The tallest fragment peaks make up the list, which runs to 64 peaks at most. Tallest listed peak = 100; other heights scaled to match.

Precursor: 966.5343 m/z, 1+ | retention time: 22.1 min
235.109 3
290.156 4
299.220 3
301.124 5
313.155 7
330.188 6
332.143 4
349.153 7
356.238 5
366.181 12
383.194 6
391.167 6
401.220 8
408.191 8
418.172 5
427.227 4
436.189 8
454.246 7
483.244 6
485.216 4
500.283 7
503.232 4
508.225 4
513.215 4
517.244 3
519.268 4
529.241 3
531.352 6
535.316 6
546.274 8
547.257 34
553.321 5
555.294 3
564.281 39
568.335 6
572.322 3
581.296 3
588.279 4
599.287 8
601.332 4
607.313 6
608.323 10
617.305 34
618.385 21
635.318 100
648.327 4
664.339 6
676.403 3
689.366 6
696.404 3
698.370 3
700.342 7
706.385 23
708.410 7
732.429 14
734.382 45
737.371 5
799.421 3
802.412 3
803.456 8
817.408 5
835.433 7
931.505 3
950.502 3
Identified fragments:
y(5)	531.352
y(6)	618.385
y(7)	732.429
b(2)	235.109
b(3)	349.153
b(4)	436.189
b(5)	564.281
b(6)	635.318
b(7)	734.382
b(8)	835.433
b(4)-H2O	418.172
b(5)-H2O	546.274
b(5)-NH3	547.257
b(6)-H2O	617.305
a(4)	408.191
a(7)	706.385
int. ANSK	401.220
Proposed sequence: YANSKAVTL - firm
Mods: none; Formula: C43H71N11O14; Monoisotopic mass: 965.5182 Da; Error: +9.1 ppm; Bonds covered: 7 of 8; From protein: WD repeat-containing protein 82 (WDR82, Q6UXN9); Taxon: Homo sapiens; Residues the ladder does not order: Y1-A2

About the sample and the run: Sample: Homo sapiens. Sample conditions: material: pancreatic islets; clinical group: non-diabetic donor; treatment: none (untreated); extract: HLA class I-bound peptides (W6/32 immunoprecipitation). Protease treatment was omitted before the peptides were measured. The instrument used was timsTOF SCP.